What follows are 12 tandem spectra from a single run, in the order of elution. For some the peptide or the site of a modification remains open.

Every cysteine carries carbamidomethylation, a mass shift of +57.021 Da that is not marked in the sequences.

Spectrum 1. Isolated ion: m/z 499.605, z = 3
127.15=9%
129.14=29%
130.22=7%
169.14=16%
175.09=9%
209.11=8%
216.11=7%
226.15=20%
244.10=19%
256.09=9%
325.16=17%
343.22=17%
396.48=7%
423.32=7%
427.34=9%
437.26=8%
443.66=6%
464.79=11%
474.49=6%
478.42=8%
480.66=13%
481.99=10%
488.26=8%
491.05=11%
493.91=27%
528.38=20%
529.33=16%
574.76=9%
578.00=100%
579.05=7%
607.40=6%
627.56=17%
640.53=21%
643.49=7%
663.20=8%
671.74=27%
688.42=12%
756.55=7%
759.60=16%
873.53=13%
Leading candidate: N[+0.9840]KVPALNACPQKR - high
PTMs: deamidation on N1; Theoretical neutral mass: 1495.7929 Da; Share of listed intensity explained: 47%; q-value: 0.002; Species: Methylorubrum extorquens; Order taken from the database: N1-K2, P4-L6, N7-A8, P10-K12
Peak annotations:
mz,ion
578.00,y10 2+
528.38,y4
226.15,b2-H2O
244.10,b2
627.56,y11 2+
325.16,b3-H2O
343.22,b3
873.53,y7
688.42,y5
175.09,y1
437.26,y7 2+
396.48,b8-H2O 2+
423.32,b4-NH3
607.40,b6-NH3

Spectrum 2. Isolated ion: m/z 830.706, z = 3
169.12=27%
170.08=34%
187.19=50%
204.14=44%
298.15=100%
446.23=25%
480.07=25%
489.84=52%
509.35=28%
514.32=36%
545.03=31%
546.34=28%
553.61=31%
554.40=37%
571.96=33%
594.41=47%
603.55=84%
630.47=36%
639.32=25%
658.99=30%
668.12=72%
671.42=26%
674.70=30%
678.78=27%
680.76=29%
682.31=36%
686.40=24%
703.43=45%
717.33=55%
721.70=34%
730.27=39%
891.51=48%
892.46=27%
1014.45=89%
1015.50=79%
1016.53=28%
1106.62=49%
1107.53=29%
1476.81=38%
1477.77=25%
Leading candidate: FREN[+0.9840]GSAGASQVEAAPEAPASEENA - low
Peak annotations:
mz,ion
1014.45,y10
603.55,b12 2+
668.12,b13 2+
717.33,y7
489.84,b10 2+
1106.62,b11
891.51,b9
594.41,b12-H2O 2+
703.43,b14 2+
204.14,y2
1476.81,b15
658.99,b13-H2O 2+
1107.53,b11 isotope
892.46,b9 isotope
446.23,b9 2+
1477.77,b15 isotope

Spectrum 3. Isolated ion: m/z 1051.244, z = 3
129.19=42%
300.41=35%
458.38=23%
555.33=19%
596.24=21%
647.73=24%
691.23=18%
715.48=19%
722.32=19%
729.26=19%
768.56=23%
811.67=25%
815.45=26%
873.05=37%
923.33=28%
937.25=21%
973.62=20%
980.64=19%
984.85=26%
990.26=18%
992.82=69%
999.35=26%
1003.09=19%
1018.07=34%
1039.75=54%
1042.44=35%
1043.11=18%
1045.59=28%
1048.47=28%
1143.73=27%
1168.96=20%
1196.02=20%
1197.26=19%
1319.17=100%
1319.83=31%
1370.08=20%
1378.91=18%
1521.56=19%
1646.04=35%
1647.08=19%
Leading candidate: AASGTKPNALQQ[+0.9840]PLKPSPELAAIVGDNPLPR - very low; alternatively AASGTKPN[+0.9840]ALQQPLKPSPELAAIVGDNPLPR - very low; alternatively AASGTKPNALQ[+0.9840]QPLKPSPELAAIVGDNPLPR - very low
Peak annotations (best match):
mz,ion
1319.17,y25 2+
992.82,y19 2+
1039.75,b11
1042.44,b21-H2O 2+
1646.04,y16
923.33,b28 3+
1045.59,precursor-H2O 3+
1048.47,y20-H2O 2+
768.56,y7
596.24,y5 or b7-NH3
1168.96,y22-H2O 2+ or b12
1647.08,y16 isotope
980.64,y9
1378.91,b14

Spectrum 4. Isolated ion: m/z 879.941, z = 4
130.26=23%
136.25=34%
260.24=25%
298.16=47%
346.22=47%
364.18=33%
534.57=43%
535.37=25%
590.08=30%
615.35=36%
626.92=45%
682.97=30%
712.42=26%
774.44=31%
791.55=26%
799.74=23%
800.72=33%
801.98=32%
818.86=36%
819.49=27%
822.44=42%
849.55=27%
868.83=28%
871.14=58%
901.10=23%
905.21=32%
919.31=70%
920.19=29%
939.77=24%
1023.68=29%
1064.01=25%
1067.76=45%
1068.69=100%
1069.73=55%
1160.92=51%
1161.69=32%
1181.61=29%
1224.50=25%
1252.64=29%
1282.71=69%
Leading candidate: SRSNAPHGTSDAAPSEALSPAEWQPATLAAQALGR as its M+1 isotope - fairly high
PTMs: none; Theoretical neutral mass: 3514.7189 Da; Share of listed intensity explained: 41%; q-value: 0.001; Species: Methylorubrum extorquens; Order taken from the database: S1-A12, P14-A17, L18-S19, P20-E22, A26-T27, L28-A29, A30-R35
Peak annotations:
mz,ion
1068.69,y11
919.31,b19 2+
1069.73,y11 isotope
1160.92,b23 2+
626.92,b13 2+
1067.76,b22 2+
615.35,y6
818.86,b17 2+
1181.61,b12
1252.64,b13
849.55,b25 3+
712.42,b22 3+
1224.50,b24 2+ or a13
799.74,y8

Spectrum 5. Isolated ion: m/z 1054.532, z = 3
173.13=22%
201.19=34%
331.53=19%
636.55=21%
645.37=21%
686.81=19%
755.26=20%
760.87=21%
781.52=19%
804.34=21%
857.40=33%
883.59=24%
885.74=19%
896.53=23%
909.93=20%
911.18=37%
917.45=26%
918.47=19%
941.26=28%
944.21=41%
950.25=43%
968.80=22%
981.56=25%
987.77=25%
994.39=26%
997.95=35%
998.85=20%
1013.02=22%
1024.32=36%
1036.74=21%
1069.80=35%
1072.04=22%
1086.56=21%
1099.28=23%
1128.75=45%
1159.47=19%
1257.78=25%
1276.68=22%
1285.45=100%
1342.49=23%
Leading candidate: TVMFLGEQIEDQ[+0.9840]KVTAVYFNQGMKVER - very low; alternatively TVMFLGEQIEDQKVTAVYFNQGMKVER as its M+1 isotope - very low; alternatively TVMFLGEQIEDQKVTAVYFN[+0.9840]QGMKVER - very low; alternatively TVMFLGEQIEDQKVTAVYFNQ[+0.9840]GMKVER - very low
Peak annotations (best match):
mz,ion
1285.45,y22 2+
1128.75,y19 2+
950.25,y16 2+
944.21,y24 3+
201.19,b2
857.40,y22 3+
1342.49,y23 2+
896.53,b16 2+
1072.04,y18 2+
1276.68,y22-H2O 2+
173.13,a2
636.55,y10 2+
760.87,b13 2+
645.37,y5-NH3
885.74,y15 2+

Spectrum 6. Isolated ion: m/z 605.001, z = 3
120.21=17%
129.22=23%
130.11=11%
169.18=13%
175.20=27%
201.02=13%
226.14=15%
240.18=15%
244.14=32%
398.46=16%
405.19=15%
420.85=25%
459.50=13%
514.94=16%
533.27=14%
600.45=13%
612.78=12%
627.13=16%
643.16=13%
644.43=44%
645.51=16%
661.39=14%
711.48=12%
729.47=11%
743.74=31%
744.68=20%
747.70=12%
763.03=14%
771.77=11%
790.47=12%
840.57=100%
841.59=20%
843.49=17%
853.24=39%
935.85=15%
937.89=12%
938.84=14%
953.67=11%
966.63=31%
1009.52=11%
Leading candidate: EKN[+0.9840]CTIILPVDALVAR - fairly high
PTMs: deamidation on N3; Theoretical neutral mass: 1811.9815 Da; Share of listed intensity explained: 44%; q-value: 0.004; Species: Methylorubrum extorquens; Order taken from the database: E1-C4, T5-I7, A12-A15
Peak annotations:
mz,ion
840.57,y8
644.43,y6
743.74,y7
175.20,y1
420.85,y8 2+
841.59,y8 isotope
843.49,b7-NH3
645.51,y6 isotope
240.18,b2-H2O
533.27,b4
643.16,b11 2+
953.67,y9
729.47,b6-H2O

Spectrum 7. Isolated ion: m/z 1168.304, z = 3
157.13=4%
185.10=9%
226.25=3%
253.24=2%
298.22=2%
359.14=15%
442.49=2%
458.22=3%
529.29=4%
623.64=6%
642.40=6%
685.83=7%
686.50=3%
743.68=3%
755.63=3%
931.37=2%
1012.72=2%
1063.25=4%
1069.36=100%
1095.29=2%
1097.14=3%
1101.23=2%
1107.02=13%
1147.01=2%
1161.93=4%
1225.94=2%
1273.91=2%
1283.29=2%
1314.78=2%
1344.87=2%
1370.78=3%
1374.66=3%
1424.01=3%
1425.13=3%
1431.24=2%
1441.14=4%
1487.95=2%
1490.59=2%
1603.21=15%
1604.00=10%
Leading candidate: no peptide assigned

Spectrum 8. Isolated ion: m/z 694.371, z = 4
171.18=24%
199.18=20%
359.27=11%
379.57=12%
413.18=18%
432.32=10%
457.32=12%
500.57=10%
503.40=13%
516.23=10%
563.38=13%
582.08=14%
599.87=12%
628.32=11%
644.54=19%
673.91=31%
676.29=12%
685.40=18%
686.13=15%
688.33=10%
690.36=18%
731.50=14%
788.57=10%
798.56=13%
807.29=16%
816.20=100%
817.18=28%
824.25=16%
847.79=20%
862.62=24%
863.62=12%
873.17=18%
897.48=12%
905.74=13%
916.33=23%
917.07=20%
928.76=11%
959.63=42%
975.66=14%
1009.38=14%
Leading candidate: VVISGMGIVSSIGNNTGEVLDSLREAR as its M+1 isotope - medium
Peak annotations:
mz,ion
816.20,y15 2+
959.63,y8
171.18,a2
916.33,y17 2+
199.18,b2
644.54,y5 or b7
1009.38,y19 2+
731.50,y6

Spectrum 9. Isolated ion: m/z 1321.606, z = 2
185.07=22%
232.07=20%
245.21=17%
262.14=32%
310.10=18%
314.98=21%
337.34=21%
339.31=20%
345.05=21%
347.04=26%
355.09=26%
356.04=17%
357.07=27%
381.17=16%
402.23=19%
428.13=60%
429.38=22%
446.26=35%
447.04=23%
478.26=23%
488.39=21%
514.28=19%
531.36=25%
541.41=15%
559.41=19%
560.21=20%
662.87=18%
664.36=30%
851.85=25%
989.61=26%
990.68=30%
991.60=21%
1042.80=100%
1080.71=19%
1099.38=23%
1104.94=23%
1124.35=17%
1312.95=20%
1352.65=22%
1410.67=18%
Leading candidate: IACTLPFGDGSNGTFN[+0.9840]PDLWMEAK - low; alternatively IACTLPFGDGSN[+0.9840]GTFNPDLWMEAK - very low; alternatively IACTLPFGDGSNGTFNPDLWMEAK as its M+1 isotope - very low
Peak annotations (best match):
mz,ion
1042.80,y19 2+
428.13,b4-H2O
446.26,b4
664.36,y5
989.61,y8
347.04,y3
531.36,a5
1099.38,y20 2+
478.26,y4
1352.65,y11
185.07,b2
345.05,b3
1312.95,precursor-H2O 2+
559.41,b5
541.41,b5-H2O

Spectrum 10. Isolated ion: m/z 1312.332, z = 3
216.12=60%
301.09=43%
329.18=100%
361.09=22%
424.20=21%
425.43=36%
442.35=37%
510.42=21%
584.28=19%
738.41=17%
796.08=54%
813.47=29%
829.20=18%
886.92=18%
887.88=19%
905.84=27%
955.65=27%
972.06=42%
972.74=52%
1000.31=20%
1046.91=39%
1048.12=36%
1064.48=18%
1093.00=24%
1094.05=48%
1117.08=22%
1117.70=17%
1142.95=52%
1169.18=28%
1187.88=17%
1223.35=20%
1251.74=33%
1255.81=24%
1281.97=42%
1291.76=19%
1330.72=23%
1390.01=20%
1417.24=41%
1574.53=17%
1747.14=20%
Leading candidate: NTLLIMTSNLGSEYLVNQPAGQDTDVVRDEVMGVVR as its M+1 isotope - fairly high
PTMs: none; Theoretical neutral mass: 3932.9612 Da; Share of listed intensity explained: 38%; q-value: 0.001; Species: Methylorubrum extorquens; Order taken from the database: N1-T2, I5-T7, S8-L10, G11-L15, N17-Q18, P19-A20, G21-R36
Peak annotations:
mz,ion
329.18,b3
216.12,b2
1142.95,y21 2+
301.09,a3
972.06,y18 2+
1417.24,y26 2+
442.35,b4
1093.00,y20 2+
424.20,b4-H2O
1747.14,y32 2+
887.88,y16 2+
1574.53,y29 2+

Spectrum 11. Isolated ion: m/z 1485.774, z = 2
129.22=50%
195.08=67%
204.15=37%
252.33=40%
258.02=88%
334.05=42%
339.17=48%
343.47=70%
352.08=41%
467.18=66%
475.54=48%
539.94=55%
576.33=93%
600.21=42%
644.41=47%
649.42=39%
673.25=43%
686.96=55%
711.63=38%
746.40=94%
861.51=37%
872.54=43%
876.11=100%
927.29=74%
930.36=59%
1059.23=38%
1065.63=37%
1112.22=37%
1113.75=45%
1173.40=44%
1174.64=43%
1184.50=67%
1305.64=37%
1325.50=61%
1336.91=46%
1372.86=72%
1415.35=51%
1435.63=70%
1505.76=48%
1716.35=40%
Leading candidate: STDLGGLLDGISN[+0.9840]GVQAIQAANQGITSIQK - very low; alternatively STDLGGLLDGISNGVQAIQ[+0.9840]AANQGITSIQK - very low; alternatively STDLGGLLDGISNGVQAIQAAN[+0.9840]QGITSIQK - very low
Peak annotations (best match):
mz,ion
746.40,y7
576.33,y5
129.22,y1-H2O
475.54,y4
644.41,b7
872.54,b9

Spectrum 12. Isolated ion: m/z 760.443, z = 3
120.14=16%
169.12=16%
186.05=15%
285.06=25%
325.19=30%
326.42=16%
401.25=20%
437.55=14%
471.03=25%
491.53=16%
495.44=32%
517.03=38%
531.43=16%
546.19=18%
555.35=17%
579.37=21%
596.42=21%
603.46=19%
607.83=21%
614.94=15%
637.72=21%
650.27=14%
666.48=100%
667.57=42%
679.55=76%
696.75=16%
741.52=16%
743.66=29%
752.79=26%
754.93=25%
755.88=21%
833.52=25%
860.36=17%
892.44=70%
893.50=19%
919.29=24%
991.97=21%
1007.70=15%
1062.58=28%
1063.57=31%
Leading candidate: [+43.0058]-AIPKIDVLPVQGINVYDILR - very low
Peak annotations:
mz,ion
679.55,y5
892.44,y7
325.19,b3
1062.58,y9
637.72,b12 2+
401.25,y3
741.52,y13-H2O 2+

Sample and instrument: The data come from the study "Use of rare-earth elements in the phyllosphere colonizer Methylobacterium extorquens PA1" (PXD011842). Organism(s): Methylorubrum extorquens PA1. The digestion used trypsin. Fragmentation by HCD; spectra measured on Orbitrap Fusion. Fragment masses are of low resolution, good to about 0.5 m/z.